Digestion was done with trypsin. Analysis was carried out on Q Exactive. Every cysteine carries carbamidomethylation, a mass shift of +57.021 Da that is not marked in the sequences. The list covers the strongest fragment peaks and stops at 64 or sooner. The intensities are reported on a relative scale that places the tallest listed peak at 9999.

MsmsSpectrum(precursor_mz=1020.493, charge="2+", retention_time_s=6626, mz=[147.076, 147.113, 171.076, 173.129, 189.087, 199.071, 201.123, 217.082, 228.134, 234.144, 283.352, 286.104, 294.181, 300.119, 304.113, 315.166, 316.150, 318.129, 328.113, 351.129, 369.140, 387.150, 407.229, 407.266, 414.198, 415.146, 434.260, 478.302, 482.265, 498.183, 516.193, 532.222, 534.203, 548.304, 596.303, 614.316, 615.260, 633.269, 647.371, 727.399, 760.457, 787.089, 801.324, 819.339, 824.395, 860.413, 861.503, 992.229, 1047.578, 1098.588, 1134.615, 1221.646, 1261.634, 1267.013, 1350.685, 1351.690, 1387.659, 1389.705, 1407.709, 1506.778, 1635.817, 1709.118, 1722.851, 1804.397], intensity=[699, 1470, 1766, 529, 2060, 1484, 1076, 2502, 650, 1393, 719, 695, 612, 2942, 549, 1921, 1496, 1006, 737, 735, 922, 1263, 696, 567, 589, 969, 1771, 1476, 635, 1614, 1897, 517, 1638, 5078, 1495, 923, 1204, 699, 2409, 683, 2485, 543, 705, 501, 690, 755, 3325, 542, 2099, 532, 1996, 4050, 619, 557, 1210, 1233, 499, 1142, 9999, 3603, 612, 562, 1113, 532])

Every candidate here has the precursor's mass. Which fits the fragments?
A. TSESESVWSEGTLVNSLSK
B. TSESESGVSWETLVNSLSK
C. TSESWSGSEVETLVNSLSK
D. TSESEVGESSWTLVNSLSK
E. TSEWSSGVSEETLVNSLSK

The answer is D, TSESEVGESSWTLVNSLSK. b and y ions matched in the spectrum: 15 for A, 13 for B, 11 for C, 20 for D and 10 for E.

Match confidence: 99%
Annotated peaks:
147.113,y1
171.076,b2-18
173.129,int(SL-28)
189.087,b2
199.071,int(SE-18)
201.123,int(SL)
217.082,int(SE)
234.144,y2
286.104,int(SES-18)
300.119,b3-18
304.113,int(SES)
315.166,int(NSL)
316.150,int(SEV)
318.129,b3
387.150,b4-18
434.260,y4
516.193,b5-18
534.203,b5
548.304,y5
615.260,b6-18
633.269,b6
647.371,y6
760.457,y7
801.324,b8-18
819.339,b8
861.503,y8
1047.578,y9
1134.615,y10
1221.646,y11
1350.685,y12
1351.690,y12 iso1
1389.705,y13-18
1407.709,y13
1506.778,y14
1635.817,y15
1722.851,y16